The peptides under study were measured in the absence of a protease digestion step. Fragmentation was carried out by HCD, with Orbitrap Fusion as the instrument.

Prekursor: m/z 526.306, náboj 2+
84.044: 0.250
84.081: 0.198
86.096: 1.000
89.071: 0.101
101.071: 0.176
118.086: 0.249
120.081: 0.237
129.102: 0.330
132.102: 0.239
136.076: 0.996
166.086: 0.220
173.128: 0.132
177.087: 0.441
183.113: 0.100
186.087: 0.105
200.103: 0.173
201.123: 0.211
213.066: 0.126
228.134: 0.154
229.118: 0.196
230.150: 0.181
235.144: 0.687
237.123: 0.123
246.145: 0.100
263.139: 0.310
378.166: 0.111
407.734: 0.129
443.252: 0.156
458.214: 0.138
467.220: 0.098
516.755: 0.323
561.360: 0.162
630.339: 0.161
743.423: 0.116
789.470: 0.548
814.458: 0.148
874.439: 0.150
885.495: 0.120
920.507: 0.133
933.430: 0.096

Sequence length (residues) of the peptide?
The peptide is 9 residues long.

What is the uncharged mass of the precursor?
1050.597 Da, found by subtracting 1.00728 from the m/z and multiplying the difference by 2.

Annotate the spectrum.
132.102 y1, 561.360 y5, 789.470 y7, 263.139 b2, 378.166 b3, 920.507 b8, 235.144 a2, 173.128 internal TV-CO, 183.113 internal TV-H2O, 201.123 internal TV, 229.118 internal DI, 230.150 internal TK, 84.081 imm K-NH3, 86.096 imm L/I, 136.076 imm Y

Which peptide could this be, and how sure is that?
YVDITKTVI
How sure: near certain

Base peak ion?
The peak at m/z 86.096 is assigned to imm L/I, which represents the immonium ion of leucine or isoleucine.